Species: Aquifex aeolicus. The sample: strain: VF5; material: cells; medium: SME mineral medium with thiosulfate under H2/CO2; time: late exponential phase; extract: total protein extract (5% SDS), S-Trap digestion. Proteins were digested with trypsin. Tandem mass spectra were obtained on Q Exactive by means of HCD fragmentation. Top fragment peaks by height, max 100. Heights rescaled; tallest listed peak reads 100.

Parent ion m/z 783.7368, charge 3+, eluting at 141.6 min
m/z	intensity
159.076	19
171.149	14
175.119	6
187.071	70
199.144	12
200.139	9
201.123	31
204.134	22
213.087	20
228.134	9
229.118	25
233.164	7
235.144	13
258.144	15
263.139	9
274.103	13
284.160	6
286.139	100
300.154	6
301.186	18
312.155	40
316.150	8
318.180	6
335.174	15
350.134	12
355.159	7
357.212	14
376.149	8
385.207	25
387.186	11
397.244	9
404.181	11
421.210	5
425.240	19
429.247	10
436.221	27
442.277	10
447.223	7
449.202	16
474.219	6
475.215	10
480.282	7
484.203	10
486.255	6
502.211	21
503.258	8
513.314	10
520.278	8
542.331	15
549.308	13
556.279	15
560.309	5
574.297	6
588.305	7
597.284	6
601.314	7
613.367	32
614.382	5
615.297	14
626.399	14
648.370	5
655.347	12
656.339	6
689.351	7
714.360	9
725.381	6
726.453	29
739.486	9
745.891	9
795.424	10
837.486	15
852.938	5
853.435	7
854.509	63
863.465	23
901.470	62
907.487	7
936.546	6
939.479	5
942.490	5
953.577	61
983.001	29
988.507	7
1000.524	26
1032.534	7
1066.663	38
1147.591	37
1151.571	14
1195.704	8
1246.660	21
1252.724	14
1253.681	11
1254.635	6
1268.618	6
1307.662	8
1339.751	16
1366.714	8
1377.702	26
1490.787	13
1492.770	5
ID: GEVVYPDVIMVFHSQVITMGK
P(correct): 99%
Other contenders: n/a
Modifications: none
Chemical formula: C107H169N25O30S2
Error: -1.0 ppm
Explained intensity: 46%
Bonds covered: 17 of 20
Protein: Ferredoxin oxidoreductase gamma subunit (forG1, O67256)
Residues: 69-89
Protein's organism: Aquifex aeolicus
Peaks accounted for:
286.14,b3+
187.07,b2+
901.47,y16++
312.16,internal PDV
1147.59,y10+
983.00,y17++
436.22,y4+
1000.52,y9+
1377.70,y12+
385.21,b4+
863.47,y8+
204.13,y2+
1246.66,y11+
425.24,internal PDVI
159.08,a2+
258.14,a3+
556.28,internal PDVIM
335.17,y3+
357.21,a4+
1490.79,y13+
549.31,y5+
655.35,internal PDVIMV
475.22,internal VYPD
795.42,y14++
745.89,y13++
376.15,internal YPD
689.35,y12++
1032.53,y18++
853.44,y15++ iso1
574.30,y10++
852.94,y15++
648.37,y6+
Looks chimeric with: DLSGELVQIALQGPK, charge 2, m/z 784.44; its peaks: b2+ 229.12, y3+ 301.19, b3+ 316.15, y4+ 429.25, b5+ 502.21, y5+ 542.33, y6+ 613.37, b6+ 615.30, y7+ 726.45, y8+ 854.51, y9+ 953.58, y10+ 1066.66, y11+ 1195.70, y12+ 1252.72, y13+ 1339.75